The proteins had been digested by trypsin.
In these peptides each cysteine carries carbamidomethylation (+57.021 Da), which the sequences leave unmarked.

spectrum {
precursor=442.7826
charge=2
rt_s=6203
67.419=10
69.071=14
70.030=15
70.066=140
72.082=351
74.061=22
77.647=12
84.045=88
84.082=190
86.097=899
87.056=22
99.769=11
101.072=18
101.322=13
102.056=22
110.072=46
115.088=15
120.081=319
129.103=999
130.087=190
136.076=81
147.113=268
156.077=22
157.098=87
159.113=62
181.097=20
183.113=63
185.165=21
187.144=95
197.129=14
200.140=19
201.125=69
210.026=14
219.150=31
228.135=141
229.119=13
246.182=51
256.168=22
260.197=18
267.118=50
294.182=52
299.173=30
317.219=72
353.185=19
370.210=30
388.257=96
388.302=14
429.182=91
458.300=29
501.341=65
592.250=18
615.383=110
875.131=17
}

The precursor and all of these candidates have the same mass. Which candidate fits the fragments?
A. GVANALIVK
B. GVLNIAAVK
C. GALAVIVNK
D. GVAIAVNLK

Pick B, GVLNIAAVK. Count the b and y ions that match: 4 for A, 7 for B, 1 for C and 4 for D.

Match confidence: 0.99
Interpreted peaks: y1+ (147.113), y2+ (246.182), y3+ (317.219), y4+ (388.257), y5+ (501.341), y6+ (615.383), b2+ (157.098), y1-NH3+ (130.087), a2+ (129.103), int(LN-CO) (200.140), int(LN) (228.135), int(IAA) (256.168), int(NIA) (299.173), int(NIAA) (370.210), imm. V (72.082), imm. K-NH3 (84.082), imm. L/I (86.097), imm. N (87.056)